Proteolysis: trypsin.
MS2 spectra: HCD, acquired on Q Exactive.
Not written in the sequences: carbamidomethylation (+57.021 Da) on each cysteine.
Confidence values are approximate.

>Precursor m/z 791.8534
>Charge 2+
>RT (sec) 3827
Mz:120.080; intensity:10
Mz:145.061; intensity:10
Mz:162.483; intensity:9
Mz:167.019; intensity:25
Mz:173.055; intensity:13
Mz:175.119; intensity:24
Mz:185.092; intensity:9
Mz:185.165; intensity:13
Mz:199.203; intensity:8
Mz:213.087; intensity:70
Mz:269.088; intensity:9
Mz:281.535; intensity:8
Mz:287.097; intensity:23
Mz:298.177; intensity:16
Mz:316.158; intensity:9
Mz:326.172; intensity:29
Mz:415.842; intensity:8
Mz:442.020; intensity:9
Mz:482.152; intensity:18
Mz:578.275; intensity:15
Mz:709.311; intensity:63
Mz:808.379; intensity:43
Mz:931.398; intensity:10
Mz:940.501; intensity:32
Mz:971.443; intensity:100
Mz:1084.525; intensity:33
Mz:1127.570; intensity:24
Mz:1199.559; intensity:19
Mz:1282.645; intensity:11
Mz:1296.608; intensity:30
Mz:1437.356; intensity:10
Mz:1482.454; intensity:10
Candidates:
* DGNPDIYVMNMASR (0.99)
Precursor error: +0.4 ppm | Share of listed intensity explained: 72% | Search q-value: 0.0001 | Measured neutral mass: 1581.692 Da
Peak assignments:
- y1, 175.119
- y5, 578.275
- y6, 709.311
- y7, 808.379
- y8, 971.443
- y9, 1084.525
- y10, 1199.559
- y11, 1296.608
- b2, 173.055
- b3, 287.097
- y3-NH3, 316.158
- b3-H2O, 269.088
- b5-NH3, 482.152
- a2, 145.061
- int(PD-CO), 185.092
- int(PD), 213.087
- int(PDI), 326.172